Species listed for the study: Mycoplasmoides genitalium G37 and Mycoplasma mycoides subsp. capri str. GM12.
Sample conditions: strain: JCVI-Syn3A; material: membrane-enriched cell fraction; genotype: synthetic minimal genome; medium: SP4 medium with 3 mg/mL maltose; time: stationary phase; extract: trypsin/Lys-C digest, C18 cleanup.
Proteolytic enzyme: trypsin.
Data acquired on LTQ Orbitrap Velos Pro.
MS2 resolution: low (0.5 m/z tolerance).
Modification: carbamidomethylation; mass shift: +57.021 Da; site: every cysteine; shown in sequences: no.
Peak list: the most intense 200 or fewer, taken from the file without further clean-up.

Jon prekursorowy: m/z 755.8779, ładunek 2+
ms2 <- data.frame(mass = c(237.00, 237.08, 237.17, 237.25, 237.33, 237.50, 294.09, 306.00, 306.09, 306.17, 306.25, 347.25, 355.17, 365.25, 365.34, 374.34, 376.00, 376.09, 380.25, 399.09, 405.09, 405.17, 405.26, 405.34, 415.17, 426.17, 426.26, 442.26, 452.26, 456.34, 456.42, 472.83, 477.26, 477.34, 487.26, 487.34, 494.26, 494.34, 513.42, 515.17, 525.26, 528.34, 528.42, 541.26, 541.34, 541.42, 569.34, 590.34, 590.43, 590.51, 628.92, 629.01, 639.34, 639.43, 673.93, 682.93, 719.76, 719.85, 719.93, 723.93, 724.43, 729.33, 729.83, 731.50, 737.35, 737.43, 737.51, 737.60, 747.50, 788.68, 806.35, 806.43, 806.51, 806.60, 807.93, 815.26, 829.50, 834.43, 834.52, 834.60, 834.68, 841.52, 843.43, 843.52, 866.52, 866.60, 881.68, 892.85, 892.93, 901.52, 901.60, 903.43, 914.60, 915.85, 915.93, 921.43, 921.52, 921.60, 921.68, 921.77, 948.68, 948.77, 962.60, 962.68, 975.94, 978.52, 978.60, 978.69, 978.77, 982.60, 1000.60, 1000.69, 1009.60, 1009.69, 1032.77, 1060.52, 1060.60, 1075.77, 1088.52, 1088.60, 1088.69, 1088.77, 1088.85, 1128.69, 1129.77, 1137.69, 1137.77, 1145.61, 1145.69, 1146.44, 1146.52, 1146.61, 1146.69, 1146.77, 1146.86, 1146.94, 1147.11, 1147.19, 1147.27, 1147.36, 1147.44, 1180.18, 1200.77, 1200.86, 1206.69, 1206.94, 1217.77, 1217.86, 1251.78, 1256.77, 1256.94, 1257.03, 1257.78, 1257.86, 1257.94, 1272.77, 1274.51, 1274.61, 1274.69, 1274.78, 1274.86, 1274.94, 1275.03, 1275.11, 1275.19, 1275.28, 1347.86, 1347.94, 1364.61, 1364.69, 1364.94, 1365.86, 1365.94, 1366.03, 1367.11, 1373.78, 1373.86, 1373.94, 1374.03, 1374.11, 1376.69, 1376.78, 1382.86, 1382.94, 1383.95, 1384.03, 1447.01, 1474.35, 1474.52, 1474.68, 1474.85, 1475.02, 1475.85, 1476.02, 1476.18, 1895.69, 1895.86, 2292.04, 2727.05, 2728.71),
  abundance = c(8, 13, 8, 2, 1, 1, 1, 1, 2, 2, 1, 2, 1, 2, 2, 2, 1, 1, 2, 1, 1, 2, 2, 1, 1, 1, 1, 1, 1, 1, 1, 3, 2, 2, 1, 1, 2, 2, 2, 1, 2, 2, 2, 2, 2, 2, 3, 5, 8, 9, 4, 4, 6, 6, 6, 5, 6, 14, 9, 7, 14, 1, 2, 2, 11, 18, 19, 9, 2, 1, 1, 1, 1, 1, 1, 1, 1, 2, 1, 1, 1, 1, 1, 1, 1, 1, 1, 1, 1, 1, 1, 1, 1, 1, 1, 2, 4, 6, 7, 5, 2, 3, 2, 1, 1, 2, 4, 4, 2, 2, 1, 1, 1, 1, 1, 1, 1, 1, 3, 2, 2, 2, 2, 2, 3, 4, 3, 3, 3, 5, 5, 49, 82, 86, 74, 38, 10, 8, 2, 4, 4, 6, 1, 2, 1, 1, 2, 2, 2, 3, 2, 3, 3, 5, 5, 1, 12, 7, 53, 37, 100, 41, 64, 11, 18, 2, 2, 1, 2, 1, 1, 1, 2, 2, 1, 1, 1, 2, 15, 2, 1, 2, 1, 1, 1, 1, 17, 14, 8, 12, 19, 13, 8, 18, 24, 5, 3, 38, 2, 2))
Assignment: HVKPTNEDSEGGIK
Certainty: good, 90%
Modified residues: none
Monoisotopic mass: 1509.7423 Da
Mass error: -0.7 ppm
Backbone bonds with an ion: 6 of 13
Observed mass: 1509.741 Da
Residues the ladder does not order: P4-T5, N6-D8, S9-E10, G11-K14
Marked peaks: 590.51 y6 | 948.77 y9 | 1146.77 y11 | 1274.86 y12 | 1374.03 y13 | 237.08 b2 | 365.34 b3 | 921.68 b8 | 1137.69 b10 | 1129.77 y11-NH3 | 1257.03 y12-H2O | 1257.86 y12-NH3 | 629.01 y12-H2O(2+)